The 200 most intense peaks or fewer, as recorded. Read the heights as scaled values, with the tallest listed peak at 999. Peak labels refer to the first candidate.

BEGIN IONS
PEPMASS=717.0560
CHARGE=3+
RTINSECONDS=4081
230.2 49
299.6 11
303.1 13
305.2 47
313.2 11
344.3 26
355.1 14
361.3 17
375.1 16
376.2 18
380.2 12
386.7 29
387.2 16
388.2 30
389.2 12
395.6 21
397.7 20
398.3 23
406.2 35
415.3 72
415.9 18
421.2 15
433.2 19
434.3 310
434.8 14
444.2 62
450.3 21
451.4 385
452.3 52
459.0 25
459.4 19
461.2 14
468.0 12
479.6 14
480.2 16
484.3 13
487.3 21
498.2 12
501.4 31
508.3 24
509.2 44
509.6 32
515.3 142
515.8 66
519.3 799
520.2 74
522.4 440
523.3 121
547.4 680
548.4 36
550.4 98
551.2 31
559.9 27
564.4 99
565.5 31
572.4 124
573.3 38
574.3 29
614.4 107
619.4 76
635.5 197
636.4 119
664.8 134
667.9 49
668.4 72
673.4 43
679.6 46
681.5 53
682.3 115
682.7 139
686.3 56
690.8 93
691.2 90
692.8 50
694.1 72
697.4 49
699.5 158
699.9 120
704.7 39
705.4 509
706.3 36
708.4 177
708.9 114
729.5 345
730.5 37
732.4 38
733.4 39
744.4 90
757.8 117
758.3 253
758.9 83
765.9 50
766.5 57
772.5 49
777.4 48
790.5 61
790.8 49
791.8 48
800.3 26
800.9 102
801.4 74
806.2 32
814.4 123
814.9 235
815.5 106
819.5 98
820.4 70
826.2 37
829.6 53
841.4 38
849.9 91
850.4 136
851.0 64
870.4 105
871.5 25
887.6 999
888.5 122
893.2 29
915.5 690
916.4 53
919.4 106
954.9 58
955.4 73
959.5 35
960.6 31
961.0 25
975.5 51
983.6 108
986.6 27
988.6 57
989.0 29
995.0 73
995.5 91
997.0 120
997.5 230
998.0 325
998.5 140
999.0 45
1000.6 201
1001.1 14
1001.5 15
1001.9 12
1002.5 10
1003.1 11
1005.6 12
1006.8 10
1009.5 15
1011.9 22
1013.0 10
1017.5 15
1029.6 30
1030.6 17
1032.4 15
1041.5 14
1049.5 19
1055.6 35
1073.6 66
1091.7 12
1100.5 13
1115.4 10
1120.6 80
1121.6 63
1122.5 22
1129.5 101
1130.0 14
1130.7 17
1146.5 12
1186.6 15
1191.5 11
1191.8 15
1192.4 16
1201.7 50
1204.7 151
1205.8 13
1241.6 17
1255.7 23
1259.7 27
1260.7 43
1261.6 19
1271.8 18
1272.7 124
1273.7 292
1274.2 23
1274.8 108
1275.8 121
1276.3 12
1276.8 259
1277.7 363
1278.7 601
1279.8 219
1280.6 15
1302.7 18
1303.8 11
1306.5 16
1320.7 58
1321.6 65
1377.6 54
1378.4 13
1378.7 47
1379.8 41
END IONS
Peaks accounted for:
y1 +K[TMTpro] 451.4
y2 +A 522.4
y3 +L 635.5
y4 +H 772.5
y5 +G 829.6
y7 +AE 1029.6
y7^2+ 515.3
y13^2+ 887.6
b3 +[TMTpro]-AQD 619.4
b4 +L 732.4
b5 +S 819.5
b7 +WD 1120.6
b9 +AE 1320.7
b10 +G 1377.6
b11^2+ +H 758.3
b13^2+ +LA 849.9
y1-NH3 434.3
b12^2+ or y12-H2O^2+ 814.4
y1 M+1 452.3
y2 M+1 523.3
y7 M+1 1030.6
b7 M+1 1121.6
Call: [TMTpro]-AQDLSWDAEGHLAK[TMTpro]
ID confidence: 99%
Bond coverage: 10 of 13; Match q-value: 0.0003; Protein match: Teneurin-like YD-shell domain-containing protein (KY5_6072, A0A291QH01)

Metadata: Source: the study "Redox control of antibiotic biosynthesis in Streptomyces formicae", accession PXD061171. Species: Streptomyces formicae. enzyme=trypsin. Instrument: Orbitrap Eclipse; fragmentation: CID. MS2 resolution: low (0.5 m/z tolerance).